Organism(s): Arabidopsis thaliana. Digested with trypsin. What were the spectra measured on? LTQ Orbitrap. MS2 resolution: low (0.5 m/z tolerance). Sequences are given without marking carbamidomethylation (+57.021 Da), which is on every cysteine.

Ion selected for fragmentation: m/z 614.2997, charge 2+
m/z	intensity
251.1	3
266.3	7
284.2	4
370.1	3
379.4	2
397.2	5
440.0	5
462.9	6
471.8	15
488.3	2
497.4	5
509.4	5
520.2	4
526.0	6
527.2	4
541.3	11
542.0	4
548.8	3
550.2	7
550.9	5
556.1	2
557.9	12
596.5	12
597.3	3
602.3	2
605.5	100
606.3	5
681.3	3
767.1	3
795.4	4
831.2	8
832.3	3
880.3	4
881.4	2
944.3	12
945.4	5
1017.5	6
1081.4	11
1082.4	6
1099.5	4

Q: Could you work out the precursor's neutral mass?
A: From (m/z − 1.00728) × 2 we get 1226.585 Da.

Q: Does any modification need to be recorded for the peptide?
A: Yes, report oxidation on M4.

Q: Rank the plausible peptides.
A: IGDM[+15.9949]NFHLHK, 99%

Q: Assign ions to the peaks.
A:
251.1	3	none
266.3	7	y2-18
284.2	4	y2
370.1	3	none
379.4	2	y3-18
397.2	5	y3
440.0	5	none
462.9	6	none
471.8	15	y7^2
488.3	2	none
497.4	5	none
509.4	5	none
520.2	4	none
526.0	6	none
527.2	4	none
541.3	11	b9^2
542.0	4	none
548.8	3	none
550.2	7	none
550.9	5	none
556.1	2	none
557.9	12	y9^2
596.5	12	none
597.3	3	none
602.3	2	none
605.5	100	p-18^2
606.3	5	none
681.3	3	y5
767.1	3	none
795.4	4	y6
831.2	8	b7
832.3	3	b7 M+1
880.3	4	none
881.4	2	none
944.3	12	b8
945.4	5	b8 M+1
1017.5	6	none
1081.4	11	b9
1082.4	6	b9 M+1
1099.5	4	none

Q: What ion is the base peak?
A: The signal at m/z 605.5 corresponds to p-18^2, namely the whole peptide after loss of water.

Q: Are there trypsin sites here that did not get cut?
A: No, none.